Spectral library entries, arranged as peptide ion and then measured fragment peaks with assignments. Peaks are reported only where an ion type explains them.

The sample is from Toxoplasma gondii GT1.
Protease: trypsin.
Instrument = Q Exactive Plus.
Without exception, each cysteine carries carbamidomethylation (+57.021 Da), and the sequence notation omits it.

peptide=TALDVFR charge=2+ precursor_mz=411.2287
86.097 -> 999 "L/I immonium"
145.097 -> 759 "a2"
72.081 -> 591 "V immonium"
120.081 -> 400 "F immonium"
173.092 -> 383 "b2"
649.363 -> 356 "y5"
536.282 -> 321 "y4"
74.060 -> 293 "a1"
421.254 -> 252 "y3"
175.118 -> 194 "y1"
305.159 -> 82 "y2-NH3"
720.397 -> 74 "y6"
322.185 -> 44 "y2"
Certainty: high, 99%